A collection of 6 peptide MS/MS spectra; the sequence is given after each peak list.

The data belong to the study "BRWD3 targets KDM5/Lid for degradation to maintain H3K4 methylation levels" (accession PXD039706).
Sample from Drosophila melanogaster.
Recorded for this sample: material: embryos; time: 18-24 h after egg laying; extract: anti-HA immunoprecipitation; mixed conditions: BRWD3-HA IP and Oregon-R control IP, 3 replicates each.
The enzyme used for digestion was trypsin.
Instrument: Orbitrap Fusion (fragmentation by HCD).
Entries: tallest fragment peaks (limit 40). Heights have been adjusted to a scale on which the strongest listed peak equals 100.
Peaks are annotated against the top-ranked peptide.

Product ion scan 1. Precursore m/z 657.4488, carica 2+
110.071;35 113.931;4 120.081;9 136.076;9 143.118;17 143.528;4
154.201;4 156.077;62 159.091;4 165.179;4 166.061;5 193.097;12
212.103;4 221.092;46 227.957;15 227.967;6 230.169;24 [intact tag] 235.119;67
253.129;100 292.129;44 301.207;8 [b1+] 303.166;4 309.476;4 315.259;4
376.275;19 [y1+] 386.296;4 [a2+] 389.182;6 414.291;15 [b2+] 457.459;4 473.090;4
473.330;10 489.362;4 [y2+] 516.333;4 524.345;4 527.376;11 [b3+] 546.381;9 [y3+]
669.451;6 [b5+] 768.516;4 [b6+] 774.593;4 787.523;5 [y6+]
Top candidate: [TMT6plex]-ALIAAVGLK[TMT6plex], 90%
Intensity explained: 18%; Observed mass: 1312.883 Da

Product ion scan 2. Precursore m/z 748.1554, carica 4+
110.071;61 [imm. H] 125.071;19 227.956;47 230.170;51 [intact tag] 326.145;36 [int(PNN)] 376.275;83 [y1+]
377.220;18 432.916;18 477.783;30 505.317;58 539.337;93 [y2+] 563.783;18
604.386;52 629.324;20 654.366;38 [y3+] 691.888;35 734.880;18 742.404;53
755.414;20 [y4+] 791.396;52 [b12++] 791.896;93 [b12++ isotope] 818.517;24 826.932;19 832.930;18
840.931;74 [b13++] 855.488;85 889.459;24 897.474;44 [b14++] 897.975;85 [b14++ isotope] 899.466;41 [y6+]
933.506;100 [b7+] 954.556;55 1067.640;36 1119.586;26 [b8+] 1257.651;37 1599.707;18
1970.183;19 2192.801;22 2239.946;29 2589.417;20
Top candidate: [TMT6plex]-STVTSLDWHPNNVLLLAGSTDYK[TMT6plex], 90%
Intensity explained: 53%; Observed mass: 2988.592 Da

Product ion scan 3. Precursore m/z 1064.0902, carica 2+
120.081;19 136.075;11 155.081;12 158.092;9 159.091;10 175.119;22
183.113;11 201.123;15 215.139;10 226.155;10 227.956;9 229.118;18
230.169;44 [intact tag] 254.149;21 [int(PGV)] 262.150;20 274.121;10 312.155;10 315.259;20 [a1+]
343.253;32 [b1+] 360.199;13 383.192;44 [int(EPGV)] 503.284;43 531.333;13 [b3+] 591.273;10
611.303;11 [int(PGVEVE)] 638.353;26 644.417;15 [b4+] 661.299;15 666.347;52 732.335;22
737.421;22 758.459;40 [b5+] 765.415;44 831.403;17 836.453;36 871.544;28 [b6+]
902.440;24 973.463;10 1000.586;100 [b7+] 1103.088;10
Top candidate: [TMT6plex]-ITSINIEPGVEVEVTIAN, 90%
Intensity explained: 40%; Observed mass: 2126.166 Da

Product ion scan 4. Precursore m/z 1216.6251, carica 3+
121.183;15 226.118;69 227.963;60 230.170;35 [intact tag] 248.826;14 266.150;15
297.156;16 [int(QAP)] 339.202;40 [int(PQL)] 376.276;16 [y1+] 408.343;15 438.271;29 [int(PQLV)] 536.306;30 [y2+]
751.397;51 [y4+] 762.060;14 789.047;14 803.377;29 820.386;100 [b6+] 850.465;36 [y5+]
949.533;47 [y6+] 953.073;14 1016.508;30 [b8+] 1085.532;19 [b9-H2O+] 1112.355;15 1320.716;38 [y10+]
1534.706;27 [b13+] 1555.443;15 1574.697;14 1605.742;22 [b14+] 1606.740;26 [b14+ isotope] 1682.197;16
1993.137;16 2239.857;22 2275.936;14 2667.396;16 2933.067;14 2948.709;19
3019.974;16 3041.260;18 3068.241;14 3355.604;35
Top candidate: [TMT6plex]-GSETTDPVSESSQAPQLVVWGTNVVVSQC[Carbamidomethyl]K[TMT6plex], 90%
Intensity explained: 53%; Observed mass: 3646.853 Da

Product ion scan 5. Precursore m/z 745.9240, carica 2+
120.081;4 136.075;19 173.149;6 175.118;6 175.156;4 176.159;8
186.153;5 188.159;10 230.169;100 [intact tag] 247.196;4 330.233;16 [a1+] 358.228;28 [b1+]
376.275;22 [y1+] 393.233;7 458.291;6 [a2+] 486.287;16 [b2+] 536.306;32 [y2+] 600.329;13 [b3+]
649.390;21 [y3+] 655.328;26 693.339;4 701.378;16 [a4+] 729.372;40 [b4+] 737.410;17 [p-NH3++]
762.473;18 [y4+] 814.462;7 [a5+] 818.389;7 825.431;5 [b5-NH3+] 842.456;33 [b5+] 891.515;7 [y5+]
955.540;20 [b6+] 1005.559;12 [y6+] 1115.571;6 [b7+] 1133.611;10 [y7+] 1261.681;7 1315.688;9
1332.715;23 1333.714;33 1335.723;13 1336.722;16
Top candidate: [TMT6plex]-QQNELLC[Carbamidomethyl]K[TMT6plex], 99%
Intensity explained: 68%; Observed mass: 1489.833 Da

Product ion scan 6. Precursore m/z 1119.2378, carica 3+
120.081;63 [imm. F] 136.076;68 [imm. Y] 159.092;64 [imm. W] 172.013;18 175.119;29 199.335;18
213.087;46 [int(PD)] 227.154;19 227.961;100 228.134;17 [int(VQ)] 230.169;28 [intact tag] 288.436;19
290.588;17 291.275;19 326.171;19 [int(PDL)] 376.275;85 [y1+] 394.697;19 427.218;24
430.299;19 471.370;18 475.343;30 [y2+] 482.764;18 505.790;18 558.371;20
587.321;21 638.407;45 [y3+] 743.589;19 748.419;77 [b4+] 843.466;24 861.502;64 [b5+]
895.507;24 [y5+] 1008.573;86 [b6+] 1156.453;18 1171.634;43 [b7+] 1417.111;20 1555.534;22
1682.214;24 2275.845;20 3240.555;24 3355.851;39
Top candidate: [TMT6plex]-LNYQIFYWPDLSDYADVQQEYVK[TMT6plex], 90%
Intensity explained: 56%; Observed mass: 3354.692 Da